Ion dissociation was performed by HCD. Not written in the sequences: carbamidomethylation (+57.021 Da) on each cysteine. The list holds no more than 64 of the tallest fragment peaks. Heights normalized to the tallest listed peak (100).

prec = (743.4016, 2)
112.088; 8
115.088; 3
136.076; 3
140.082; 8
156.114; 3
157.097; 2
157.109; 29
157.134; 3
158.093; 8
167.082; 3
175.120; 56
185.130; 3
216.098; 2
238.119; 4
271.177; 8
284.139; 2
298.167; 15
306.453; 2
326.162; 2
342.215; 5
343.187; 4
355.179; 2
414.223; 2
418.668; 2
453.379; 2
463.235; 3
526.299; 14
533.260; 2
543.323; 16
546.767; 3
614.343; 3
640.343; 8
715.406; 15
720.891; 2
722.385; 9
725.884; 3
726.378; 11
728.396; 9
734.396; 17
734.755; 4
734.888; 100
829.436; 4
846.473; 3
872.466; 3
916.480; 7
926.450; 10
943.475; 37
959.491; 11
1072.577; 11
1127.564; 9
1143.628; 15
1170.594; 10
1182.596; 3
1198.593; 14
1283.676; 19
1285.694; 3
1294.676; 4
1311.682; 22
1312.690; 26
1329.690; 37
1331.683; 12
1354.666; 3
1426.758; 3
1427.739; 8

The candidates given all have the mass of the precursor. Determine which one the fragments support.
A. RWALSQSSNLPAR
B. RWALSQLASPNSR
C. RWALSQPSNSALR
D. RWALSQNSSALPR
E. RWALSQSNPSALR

Answer: E, RWALSQSNPSALR.

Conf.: near certain, 99%
Labelled peaks:
mz,ion
175.120,y1
543.323,y5
872.466,y8
959.491,y9
1072.577,y10
1143.628,y11
1329.690,y12
343.187,b2
414.223,b3
614.343,b5
829.436,b7
943.475,b8
1127.564,b10
1198.593,b11
1311.682,b12
157.109,y1-H2O
158.093,y1-NH3
271.177,y2-NH3
342.215,y3-NH3
526.299,y5-NH3
640.343,y6-NH3
726.378,y7-H2O
326.162,b2-NH3
926.450,b8-NH3
463.235,b8-H2O^2
1294.676,b12-NH3
734.396,p-H2O^2
734.888,p-NH3^2
157.134,int. AL-CO
185.130,int. AL
216.098,int. SQ
112.088,Imm-R-NH3
1312.690,b12 13C